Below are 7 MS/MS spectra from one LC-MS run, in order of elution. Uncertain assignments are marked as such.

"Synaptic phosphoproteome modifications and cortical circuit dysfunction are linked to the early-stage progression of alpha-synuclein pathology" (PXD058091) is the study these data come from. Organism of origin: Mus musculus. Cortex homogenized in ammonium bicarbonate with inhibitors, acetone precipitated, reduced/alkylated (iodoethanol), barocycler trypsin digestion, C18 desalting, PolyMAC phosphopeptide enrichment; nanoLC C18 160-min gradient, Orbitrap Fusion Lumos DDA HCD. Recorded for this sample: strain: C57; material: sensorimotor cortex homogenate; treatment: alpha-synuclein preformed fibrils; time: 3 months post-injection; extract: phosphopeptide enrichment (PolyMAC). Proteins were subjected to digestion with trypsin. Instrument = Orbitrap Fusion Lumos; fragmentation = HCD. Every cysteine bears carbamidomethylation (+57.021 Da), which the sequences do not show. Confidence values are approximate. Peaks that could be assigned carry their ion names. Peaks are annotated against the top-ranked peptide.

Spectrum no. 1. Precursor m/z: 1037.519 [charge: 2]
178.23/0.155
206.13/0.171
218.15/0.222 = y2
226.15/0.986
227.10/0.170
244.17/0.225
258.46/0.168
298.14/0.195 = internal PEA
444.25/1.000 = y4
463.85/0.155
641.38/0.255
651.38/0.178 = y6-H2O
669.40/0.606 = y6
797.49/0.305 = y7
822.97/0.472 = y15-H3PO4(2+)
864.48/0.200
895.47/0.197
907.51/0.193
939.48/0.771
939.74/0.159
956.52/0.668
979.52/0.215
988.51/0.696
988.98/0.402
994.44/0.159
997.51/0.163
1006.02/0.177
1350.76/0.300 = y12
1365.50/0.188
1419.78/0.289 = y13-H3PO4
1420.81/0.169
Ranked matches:
#1 SPM[Oxidation]PKS[Phospho]PVEEVKPKPEAK | 0.85
#2 something else | 0.15

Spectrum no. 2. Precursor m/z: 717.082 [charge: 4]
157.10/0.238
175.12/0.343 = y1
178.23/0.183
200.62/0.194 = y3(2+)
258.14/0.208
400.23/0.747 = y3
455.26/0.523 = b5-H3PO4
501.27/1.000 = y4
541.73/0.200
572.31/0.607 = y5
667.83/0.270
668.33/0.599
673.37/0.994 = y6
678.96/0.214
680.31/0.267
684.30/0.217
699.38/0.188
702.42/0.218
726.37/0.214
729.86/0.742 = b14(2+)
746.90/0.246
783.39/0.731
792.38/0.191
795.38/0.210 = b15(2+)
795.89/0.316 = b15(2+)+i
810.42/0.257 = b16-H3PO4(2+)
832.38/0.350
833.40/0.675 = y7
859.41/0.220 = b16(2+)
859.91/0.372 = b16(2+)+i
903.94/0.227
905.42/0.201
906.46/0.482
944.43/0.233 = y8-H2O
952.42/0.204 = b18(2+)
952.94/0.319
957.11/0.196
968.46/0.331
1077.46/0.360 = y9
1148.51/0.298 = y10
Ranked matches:
#1 VKSGT[Phospho]PPRPGSVTNMQADECTATPQR | 0.55
#2 VKS[Phospho]GTPPRPGSVTNMQADECTATPQR | 0.25
#3 VKSGTPPRPGS[Phospho]VTNMQADECTATPQR | 0.05
#4 something else | 0.15
Same sequence; the site is what is uncertain.

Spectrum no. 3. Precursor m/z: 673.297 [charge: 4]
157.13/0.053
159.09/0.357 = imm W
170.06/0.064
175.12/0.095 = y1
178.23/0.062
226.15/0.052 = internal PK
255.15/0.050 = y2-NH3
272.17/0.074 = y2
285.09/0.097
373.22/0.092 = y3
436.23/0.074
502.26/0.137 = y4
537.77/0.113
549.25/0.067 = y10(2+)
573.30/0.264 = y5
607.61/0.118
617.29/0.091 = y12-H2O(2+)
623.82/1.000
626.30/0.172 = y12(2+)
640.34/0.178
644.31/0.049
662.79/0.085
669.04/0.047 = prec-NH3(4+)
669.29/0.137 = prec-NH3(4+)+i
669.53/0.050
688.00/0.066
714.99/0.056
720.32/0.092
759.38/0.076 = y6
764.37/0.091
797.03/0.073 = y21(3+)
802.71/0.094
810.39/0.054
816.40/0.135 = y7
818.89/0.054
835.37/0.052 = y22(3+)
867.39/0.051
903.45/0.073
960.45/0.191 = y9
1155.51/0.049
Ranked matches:
#1 WDET[Phospho]PKTERDTPGHGSGWAETPR | 0.45
#2 WDETPKTERDT[Phospho]PGHGSGWAETPR | 0.45
#3 WDETPKT[Phospho]ERDTPGHGSGWAETPR | 0.10
Same sequence; the site is what is uncertain.

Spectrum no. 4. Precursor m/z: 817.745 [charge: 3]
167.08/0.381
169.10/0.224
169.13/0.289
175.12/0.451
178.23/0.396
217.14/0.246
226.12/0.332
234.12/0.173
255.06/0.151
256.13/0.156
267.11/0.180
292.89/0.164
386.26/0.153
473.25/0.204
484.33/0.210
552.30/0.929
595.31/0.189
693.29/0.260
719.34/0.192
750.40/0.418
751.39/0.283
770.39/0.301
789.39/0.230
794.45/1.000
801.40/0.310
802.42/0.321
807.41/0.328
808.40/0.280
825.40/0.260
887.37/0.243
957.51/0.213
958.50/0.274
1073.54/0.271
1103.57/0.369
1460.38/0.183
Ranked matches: unknown

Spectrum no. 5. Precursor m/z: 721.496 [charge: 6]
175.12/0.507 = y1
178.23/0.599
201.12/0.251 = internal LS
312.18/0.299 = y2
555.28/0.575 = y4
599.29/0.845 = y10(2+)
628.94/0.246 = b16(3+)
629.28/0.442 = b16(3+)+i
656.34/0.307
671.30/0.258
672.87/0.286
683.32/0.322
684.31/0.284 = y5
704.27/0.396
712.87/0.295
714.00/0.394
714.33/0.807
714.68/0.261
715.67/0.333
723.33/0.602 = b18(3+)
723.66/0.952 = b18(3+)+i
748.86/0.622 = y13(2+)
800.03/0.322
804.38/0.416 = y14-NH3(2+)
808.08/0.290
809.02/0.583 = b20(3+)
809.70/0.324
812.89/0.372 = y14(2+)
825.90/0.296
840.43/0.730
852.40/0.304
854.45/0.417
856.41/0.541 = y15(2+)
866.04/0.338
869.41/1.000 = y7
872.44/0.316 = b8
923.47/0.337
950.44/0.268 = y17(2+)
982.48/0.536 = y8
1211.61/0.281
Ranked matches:
#1 ARSASQDRLEDVT[Phospho]THHPWPCSTSQDALSQLGQEGWHR | 0.25
#2 ARSASQDRLEDVTT[Phospho]HHPWPCSTSQDALSQLGQEGWHR | 0.20
#3 ARSAS[Phospho]QDRLEDVTTHHPWPCSTSQDALSQLGQEGWHR | 0.20
#4 ARS[Phospho]ASQDRLEDVTTHHPWPCSTSQDALSQLGQEGWHR | 0.15
#5 something else | 0.20
Same sequence; the site is what is uncertain.

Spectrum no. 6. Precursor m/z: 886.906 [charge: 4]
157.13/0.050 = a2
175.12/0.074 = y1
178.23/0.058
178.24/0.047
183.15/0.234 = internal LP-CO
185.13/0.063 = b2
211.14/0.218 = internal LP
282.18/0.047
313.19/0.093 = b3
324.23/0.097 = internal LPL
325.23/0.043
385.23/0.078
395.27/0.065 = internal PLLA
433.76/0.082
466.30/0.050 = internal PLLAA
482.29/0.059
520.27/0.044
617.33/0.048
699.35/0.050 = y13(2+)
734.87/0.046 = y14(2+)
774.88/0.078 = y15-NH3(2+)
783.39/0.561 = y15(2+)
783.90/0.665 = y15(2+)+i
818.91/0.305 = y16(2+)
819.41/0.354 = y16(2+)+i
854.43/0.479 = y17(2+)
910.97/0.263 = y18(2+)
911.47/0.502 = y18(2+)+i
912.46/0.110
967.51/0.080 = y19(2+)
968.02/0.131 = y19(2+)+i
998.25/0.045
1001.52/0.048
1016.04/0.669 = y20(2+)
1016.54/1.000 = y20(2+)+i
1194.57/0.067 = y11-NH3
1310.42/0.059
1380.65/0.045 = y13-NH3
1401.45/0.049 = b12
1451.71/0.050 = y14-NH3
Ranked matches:
#1 AIQAGCS[Phospho]QDDDCLPLLAAPASVSGRPGSSFNFR | 0.90

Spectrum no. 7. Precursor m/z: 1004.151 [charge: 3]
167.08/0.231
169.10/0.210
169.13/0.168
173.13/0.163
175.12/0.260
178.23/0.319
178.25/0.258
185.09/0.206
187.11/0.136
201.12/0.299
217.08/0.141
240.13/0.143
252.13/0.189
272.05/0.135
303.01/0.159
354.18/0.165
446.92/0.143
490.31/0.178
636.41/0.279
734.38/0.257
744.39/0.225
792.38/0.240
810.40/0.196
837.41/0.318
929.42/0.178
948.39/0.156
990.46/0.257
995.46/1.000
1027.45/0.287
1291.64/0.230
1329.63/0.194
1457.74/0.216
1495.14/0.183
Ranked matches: unidentified